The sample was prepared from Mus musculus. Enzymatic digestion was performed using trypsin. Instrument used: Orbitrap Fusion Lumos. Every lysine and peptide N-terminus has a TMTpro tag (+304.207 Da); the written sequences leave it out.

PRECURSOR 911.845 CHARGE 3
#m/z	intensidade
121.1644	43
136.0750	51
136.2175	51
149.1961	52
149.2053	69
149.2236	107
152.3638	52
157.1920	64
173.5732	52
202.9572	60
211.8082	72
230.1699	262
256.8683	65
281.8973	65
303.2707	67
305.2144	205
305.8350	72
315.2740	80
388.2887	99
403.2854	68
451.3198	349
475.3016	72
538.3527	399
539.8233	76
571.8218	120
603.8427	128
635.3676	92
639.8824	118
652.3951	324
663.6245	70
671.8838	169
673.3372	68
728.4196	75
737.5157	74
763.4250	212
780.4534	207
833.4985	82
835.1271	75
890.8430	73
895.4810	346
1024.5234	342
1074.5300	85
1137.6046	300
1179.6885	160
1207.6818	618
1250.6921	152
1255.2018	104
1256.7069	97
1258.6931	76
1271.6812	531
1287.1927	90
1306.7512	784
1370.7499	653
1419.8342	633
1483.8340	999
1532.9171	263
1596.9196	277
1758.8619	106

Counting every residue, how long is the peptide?
15 residues long.

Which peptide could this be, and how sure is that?
- KM(ox)EEEVLLLEDQNSK [99%]

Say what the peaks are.
y1 +K at 451.3198; y2 +S at 538.3527; y3 +N at 652.3951; y4 +Q at 780.4534; y5 +D at 895.4810; y6 +E at 1024.5234; y7 +L at 1137.6046; y8 +L at 1250.6921; b1 +K at 737.5157; b4(2+) +M(ox)EE at 571.8218; b5 +E at 1271.6812; b6 +V at 1370.7499; b7 +L at 1483.8340; b8 +L at 1596.9196; y3-NH3 at 635.3676; y4-NH3 at 763.4250; b5-CH4SO at 1207.6818; b6-CH4SO at 1306.7512; b7-CH4SO at 1419.8342; b8-CH4SO at 1532.9171; cleaved tag at 305.2144

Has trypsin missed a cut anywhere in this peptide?
1, on the C-terminal side of K1.

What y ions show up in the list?
y1, y2, y3, y4, y5, y6, y7 and y8.

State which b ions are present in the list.
b1, b4, b5, b6, b7 and b8.

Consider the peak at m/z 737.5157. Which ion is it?
What appears at m/z 737.5157 is b1, namely the first residue (K), charge 1+.